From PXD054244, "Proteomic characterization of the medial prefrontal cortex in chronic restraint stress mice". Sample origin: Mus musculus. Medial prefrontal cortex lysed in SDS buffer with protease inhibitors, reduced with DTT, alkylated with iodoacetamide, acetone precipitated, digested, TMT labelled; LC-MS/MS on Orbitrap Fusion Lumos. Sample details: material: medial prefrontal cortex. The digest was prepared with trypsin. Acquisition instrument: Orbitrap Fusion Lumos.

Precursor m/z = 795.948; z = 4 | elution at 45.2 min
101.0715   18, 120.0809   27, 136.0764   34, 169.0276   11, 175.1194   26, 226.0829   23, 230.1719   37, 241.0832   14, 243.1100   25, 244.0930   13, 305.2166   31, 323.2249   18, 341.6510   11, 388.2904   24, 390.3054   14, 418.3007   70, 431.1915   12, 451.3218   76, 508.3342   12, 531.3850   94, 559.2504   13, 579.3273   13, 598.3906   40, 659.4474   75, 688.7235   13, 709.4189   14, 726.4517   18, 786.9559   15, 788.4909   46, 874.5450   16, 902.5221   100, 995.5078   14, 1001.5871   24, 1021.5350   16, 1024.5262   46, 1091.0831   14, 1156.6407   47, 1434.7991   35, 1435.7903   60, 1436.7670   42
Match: [TMTpro]-LLQENVPSYEK[TMTpro]DPGFEQFK[TMTpro] [99%]
Protein: Phosphatidylinositol glycan anchor biosynthesis, class G (Pigg, D3Z3Y1)
Fragment matches:
101.0715  immonium Q
120.0809  immonium F
136.0764  immonium Y
226.0829  EN-H2O internal
244.0930  EN internal
305.2166  whole tag
390.3054  a1
418.3007  b1
431.1915  PGFE internal
451.3218  y1
531.3850  b2
559.2504  PGFEQ internal
598.3906  y2
659.4474  b3
709.4189  y3-NH3
726.4517  y3
788.4909  b4
902.5221  b5
1001.5871  b6
1024.5262  PSYEK[TMTpro]D internal
1156.6407  y7